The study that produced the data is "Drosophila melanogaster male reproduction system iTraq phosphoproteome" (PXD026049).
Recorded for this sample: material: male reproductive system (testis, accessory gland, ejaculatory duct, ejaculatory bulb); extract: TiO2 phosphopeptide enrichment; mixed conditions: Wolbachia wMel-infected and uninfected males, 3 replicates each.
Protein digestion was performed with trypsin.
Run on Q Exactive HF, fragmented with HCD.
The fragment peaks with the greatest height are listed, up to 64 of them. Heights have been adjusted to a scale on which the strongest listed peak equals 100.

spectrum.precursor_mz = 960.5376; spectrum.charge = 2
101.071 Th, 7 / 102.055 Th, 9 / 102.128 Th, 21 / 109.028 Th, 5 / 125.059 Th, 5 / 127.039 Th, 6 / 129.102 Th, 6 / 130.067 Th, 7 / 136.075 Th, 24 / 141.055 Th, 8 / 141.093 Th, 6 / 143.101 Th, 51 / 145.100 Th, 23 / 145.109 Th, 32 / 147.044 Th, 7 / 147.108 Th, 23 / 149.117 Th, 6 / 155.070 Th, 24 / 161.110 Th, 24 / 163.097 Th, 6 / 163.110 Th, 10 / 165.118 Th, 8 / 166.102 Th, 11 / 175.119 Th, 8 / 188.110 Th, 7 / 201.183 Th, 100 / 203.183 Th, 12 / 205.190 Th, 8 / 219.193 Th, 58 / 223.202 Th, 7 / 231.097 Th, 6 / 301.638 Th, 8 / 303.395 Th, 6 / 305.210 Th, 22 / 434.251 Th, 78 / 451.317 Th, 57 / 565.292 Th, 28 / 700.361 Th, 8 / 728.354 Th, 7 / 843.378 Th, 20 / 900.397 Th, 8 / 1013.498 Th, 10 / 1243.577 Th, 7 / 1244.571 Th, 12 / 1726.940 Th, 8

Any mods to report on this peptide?
Yes. Mods: an iTRAQ 8-plex tag on the N-terminus and an iTRAQ 8-plex tag on K11.

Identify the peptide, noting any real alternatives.
[iTRAQ8plex]-EMYDGITELIK[iTRAQ8plex] (confidence 90%)

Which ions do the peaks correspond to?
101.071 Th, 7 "none" / 102.055 Th, 9 "imm(E)" / 102.128 Th, 21 "none" / 109.028 Th, 5 "none" / 125.059 Th, 5 "none" / 127.039 Th, 6 "none" / 129.102 Th, 6 "none" / 130.067 Th, 7 "none" / 136.075 Th, 24 "imm(Y)" / 141.055 Th, 8 "none" / 141.093 Th, 6 "none" / 143.101 Th, 51 "none" / 145.100 Th, 23 "none" / 145.109 Th, 32 "none" / 147.044 Th, 7 "none" / 147.108 Th, 23 "none" / 149.117 Th, 6 "none" / 155.070 Th, 24 "none" / 161.110 Th, 24 "none" / 163.097 Th, 6 "none" / 163.110 Th, 10 "none" / 165.118 Th, 8 "none" / 166.102 Th, 11 "none" / 175.119 Th, 8 "none" / 188.110 Th, 7 "none" / 201.183 Th, 100 "none" / 203.183 Th, 12 "none" / 205.190 Th, 8 "none" / 219.193 Th, 58 "none" / 223.202 Th, 7 "none" / 231.097 Th, 6 "none" / 301.638 Th, 8 "none" / 303.395 Th, 6 "none" / 305.210 Th, 22 "intact tag" / 434.251 Th, 78 "b1" / 451.317 Th, 57 "y1" / 565.292 Th, 28 "b2" / 700.361 Th, 8 "a3" / 728.354 Th, 7 "b3" / 843.378 Th, 20 "b4" / 900.397 Th, 8 "b5" / 1013.498 Th, 10 "b6" / 1243.577 Th, 7 "b8" / 1244.571 Th, 12 "none" / 1726.940 Th, 8 "none"

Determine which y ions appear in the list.
y1.